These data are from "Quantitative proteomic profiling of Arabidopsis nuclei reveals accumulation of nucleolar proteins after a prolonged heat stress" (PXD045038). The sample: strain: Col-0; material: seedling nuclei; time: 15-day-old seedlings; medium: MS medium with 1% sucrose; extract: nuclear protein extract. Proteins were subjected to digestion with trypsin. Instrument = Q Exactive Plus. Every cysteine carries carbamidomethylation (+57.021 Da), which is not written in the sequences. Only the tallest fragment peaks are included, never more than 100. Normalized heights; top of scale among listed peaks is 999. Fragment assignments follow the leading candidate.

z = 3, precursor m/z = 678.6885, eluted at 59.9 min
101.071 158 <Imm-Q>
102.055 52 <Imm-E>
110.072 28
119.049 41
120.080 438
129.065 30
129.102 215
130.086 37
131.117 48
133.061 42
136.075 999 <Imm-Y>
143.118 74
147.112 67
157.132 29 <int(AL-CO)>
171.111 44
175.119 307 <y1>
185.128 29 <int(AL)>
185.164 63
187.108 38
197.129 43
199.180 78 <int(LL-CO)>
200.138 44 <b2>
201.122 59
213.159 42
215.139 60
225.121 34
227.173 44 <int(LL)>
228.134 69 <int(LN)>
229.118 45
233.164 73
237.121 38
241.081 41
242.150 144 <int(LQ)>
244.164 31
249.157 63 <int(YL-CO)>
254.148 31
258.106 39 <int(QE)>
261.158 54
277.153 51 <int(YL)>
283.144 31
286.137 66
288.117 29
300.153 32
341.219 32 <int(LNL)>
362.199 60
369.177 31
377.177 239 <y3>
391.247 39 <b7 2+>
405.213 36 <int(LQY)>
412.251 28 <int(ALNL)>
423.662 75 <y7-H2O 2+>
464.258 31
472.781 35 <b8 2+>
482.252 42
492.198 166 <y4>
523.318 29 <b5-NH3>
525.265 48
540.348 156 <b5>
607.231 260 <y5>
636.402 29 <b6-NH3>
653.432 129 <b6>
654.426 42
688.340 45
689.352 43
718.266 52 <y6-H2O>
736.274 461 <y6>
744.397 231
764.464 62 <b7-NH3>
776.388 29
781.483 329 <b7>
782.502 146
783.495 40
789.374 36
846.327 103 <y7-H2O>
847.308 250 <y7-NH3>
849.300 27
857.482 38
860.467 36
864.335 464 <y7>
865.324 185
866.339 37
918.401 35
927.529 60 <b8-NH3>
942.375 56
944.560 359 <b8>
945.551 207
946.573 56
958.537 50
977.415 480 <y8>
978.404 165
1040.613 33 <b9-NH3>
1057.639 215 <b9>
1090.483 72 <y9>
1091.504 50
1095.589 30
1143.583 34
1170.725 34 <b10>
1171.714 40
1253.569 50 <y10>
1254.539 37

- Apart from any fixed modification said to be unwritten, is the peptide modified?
  No, nothing to report.

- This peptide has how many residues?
  17 residues in total.

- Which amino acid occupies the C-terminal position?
  Arginine, written R.

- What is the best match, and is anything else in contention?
  #1 KALNLLQYLLQEDDSDR - 0.99
Probably co-isolated: GLDLTIPPFIDR/2 at m/z 678.88, with 171.111 [b2]; 286.137 [b3]; 744.397 [y6]; 857.482 [y7]; 958.537 [y8]